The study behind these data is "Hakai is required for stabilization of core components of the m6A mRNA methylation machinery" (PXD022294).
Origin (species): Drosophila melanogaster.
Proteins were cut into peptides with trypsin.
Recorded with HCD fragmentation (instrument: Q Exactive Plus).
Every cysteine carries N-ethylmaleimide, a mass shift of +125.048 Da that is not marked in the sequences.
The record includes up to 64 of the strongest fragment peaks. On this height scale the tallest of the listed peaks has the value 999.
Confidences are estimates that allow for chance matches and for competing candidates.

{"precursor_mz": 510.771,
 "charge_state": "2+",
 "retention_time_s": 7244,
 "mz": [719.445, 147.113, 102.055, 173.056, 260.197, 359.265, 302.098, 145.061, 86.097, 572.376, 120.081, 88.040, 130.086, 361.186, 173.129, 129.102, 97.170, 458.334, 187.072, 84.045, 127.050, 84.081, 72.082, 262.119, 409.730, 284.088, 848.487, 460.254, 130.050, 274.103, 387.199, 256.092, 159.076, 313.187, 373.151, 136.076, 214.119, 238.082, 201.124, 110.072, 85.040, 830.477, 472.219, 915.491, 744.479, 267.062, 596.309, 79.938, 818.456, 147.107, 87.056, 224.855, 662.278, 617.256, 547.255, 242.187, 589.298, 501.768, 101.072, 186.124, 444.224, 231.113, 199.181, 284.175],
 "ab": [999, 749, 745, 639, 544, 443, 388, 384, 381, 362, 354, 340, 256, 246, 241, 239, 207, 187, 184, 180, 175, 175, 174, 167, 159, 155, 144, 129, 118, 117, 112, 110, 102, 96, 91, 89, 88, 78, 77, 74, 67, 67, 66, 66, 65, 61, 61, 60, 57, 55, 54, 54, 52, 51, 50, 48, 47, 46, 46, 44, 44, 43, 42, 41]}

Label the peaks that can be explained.
719.445: y6 | 147.113: y1 | 102.055: Imm-E | 173.056: b2 | 260.197: y2 | 359.265: y3 | 302.098: b3 | 145.061: a2 | 86.097: Imm-L/I | 572.376: y5 | 120.081: Imm-F | 88.040: a1 | 130.086: y1-NH3 | 361.186: internal-FNV | 129.102: y1-H2O | 458.334: y4 | 187.072: internal-GE | 84.045: Imm-E-H2O | 84.081: Imm-K-NH3 | 72.082: Imm-V | 262.119: internal-FN | 284.088: b3-H2O | 848.487: y7 | 460.254: internal-FNVV | 274.103: a3 | 159.076: internal-GE-CO | 313.187: internal-NVV | 214.119: internal-NV | 830.477: y7-H2O | 87.056: Imm-N | 662.278: b6 | 242.187: y2-H2O | 501.768: p-H2O++ | 186.124: internal-NV-CO

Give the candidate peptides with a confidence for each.
DGEFNVVLK (prob. 99%)

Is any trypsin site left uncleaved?
There are none.